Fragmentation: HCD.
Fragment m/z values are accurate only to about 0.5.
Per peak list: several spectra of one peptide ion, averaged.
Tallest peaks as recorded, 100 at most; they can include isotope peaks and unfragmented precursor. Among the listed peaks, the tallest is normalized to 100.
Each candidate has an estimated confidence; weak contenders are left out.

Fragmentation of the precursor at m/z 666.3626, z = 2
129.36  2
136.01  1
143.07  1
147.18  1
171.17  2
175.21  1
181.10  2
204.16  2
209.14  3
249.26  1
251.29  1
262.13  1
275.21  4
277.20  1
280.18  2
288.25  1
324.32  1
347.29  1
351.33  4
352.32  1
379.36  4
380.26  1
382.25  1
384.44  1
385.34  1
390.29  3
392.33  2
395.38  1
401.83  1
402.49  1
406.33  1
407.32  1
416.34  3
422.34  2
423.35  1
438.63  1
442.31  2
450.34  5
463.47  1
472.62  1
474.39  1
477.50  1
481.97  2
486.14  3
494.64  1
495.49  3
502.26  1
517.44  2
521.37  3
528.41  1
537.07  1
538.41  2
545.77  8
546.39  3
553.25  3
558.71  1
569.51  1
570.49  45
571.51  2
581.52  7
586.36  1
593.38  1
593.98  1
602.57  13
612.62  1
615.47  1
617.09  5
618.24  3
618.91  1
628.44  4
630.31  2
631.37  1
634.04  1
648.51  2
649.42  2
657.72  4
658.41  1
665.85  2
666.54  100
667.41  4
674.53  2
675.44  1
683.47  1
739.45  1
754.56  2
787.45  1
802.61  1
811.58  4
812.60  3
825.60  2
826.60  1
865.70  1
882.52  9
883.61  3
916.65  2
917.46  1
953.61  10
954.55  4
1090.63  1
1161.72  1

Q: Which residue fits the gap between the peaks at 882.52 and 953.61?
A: The observed gap, 71.09, agrees with the residue mass of alanine (A), 71.04.

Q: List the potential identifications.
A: VAAHAAHEELRK [confident, 99%]

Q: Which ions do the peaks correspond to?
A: 953.61 (y8), 882.52 (y7), 545.77 (y9^2), 581.52 (y10^2), 450.34 (b5), 617.09 (y11^2), 351.33 (a4), 379.36 (b4), 811.58 (y6), 657.72 (p-H2O^2), 954.55 (y8 iso1), 883.61 (y7 iso1), 521.37 (b6), 812.60 (y6 iso1), 416.34 (y3), 422.34 (a5), 674.53 (y5), 916.65 (b9), 171.17 (b2), 406.33 (y6^2), 1161.72 (y10), 1090.63 (y9), 917.46 (b9 iso1), 658.41 (b7), 380.26 (b4 iso1), 787.45 (b8), 147.18 (y1)

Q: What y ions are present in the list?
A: y1, y3, y5, y6, y7, y8, y9, y10 and y11.

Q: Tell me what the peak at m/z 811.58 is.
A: Assignment for m/z 811.58: y6, i.e. the last 6 residues (HEELRK), charge 1+.